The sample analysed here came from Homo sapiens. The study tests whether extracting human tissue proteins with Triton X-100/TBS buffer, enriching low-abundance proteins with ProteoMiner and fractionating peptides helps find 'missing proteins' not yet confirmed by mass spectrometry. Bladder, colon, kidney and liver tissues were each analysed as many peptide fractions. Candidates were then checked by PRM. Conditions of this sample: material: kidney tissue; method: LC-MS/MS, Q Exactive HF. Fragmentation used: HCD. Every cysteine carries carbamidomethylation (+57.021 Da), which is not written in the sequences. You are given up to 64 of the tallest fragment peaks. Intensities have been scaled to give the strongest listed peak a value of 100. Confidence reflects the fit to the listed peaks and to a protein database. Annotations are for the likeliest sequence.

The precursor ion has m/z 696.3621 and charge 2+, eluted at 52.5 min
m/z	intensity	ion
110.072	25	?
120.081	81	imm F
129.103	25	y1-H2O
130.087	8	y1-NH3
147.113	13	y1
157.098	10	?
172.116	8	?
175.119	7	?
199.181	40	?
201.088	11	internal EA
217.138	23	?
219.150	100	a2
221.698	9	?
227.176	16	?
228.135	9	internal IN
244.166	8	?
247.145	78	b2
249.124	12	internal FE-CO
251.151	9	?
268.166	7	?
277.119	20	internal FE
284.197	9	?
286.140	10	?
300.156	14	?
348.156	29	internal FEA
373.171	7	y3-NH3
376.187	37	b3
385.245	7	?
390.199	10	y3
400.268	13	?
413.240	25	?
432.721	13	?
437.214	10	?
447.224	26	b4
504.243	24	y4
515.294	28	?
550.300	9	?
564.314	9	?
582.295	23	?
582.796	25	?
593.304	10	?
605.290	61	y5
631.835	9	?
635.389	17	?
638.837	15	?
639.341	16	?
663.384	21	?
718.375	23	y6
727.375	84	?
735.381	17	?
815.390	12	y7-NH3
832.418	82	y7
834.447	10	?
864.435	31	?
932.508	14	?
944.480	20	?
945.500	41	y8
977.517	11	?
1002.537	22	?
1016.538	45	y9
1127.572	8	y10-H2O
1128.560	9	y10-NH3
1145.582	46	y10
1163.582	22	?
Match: VFEAINITNNEK (confidence 99%)
Mods: none
Monoisotopic mass: 1390.7092 Da
Precursor error: +0.3 ppm
Bond coverage: 9 of 11
Order not fixed by the main ion series: V1-F2, N10-E11